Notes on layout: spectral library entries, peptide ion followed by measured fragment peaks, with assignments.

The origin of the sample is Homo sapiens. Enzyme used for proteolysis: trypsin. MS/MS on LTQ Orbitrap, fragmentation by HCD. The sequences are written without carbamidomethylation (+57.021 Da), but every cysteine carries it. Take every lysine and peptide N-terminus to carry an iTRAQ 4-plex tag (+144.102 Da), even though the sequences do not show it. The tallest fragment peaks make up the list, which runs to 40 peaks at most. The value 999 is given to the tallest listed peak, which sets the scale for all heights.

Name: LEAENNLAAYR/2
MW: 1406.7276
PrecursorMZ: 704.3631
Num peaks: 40
101.088 319
122.071 123
136.076 310 Imm-Y
145.109 733 tag ion
158.092 113 y1-NH3
167.093 999
175.119 210 y1
206.093 128
213.098 129
216.182 120
230.198 100 a1
244.176 214
258.193 154 b1
266.125 320
291.215 342
338.183 115 y2
343.244 189
380.204 536
387.236 293 b2
398.214 494
409.219 188 y3
414.282 251
458.273 562 b3
469.252 352
471.303 410
480.256 352 y4
542.377 113
570.373 175
587.315 259 b4
593.342 190 y5
611.352 134
641.409 163
695.366 134 prec-H2O^2
695.857 357 prec-NH3^2
701.358 169 b5
707.384 153 y6
815.401 174 b6
821.426 220 y7
826.489 131
838.455 118
Estimated probability: 90%

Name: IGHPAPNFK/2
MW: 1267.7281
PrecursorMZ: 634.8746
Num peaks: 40
101.087 65
110.071 224 Imm-H
120.080 69 Imm-F
122.071 78
130.065 43
141.101 54
145.108 222 tag ion
158.092 47
163.118 63
166.105 52
167.081 54
167.093 300
175.118 91
178.061 42
182.092 43
212.102 81 int(PN)
228.183 53
230.198 73 a1
258.194 128 b1
288.144 63
291.215 411 y1
315.215 44 b2
378.246 61
402.246 59
404.267 42
406.268 47
424.280 829 a3
438.283 368 y2
452.274 289 b3
468.762 50
469.266 51
535.300 41 y3-NH3
552.326 80 y3
601.006 44
620.365 116 b5
632.353 53 y4-NH3
649.379 999 y4
705.378 103
720.414 162 y5
817.469 478 y6
Estimated probability: 99%